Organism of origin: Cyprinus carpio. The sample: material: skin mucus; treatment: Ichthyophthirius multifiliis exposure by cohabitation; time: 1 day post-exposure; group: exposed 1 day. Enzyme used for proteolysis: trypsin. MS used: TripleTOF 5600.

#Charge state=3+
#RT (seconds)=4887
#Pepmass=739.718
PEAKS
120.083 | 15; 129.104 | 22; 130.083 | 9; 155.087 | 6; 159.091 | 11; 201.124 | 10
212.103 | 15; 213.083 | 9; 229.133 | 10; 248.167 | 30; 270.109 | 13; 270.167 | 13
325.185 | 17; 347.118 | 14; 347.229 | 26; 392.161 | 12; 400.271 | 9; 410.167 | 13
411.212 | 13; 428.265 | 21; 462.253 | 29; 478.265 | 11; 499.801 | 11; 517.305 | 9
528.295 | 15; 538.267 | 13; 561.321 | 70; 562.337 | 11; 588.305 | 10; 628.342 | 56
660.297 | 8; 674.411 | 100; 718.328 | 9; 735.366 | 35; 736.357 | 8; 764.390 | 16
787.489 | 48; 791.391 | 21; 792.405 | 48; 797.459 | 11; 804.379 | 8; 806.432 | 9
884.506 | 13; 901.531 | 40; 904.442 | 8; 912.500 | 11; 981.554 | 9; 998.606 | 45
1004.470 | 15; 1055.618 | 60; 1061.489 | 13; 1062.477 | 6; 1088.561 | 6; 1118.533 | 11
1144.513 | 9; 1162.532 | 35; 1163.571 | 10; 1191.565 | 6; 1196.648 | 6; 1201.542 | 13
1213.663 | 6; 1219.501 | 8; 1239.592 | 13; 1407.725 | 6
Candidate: KIWC(+57.02)FGPDGTGPNLLVDVTK
Posterior probability: 0.99
Formula: C101H157N25O29S
Matched intensity: 64%
Bonds covered: 13 of 19
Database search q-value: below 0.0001
Observed mass: 2216.132 Da
Peak assignments: 120.083 (immonium F) | 129.104 (y1-H2O) | 159.091 (immonium W) | 201.124 (VT internal) | 212.103 (PN internal) | 270.109 (GPD internal) | 325.185 (PNL internal) | 347.118 (WC(+57.02) internal) | 347.229 (y3) | 400.271 (a3) | 428.265 (b3) | 462.253 (y4) | 499.801 (y9 2+) | 561.321 (y5) | 588.305 (b4) | 674.411 (y6) | 718.328 (b5-NH3) | 735.366 (b5) | 787.489 (y7) | 806.432 (y16-H2O 2+) | 884.506 (y8-NH3) | 901.531 (y8) | 981.554 (y9-NH3) | 998.606 (y9) | 1004.470 (b8) | 1055.618 (y10) | 1061.489 (b9) | 1144.513 (b10-H2O) | 1162.532 (b10) | 1196.648 (y12-NH3) | 1201.542 (b11-H2O) | 1213.663 (y12) | 1407.725 (y14-H2O)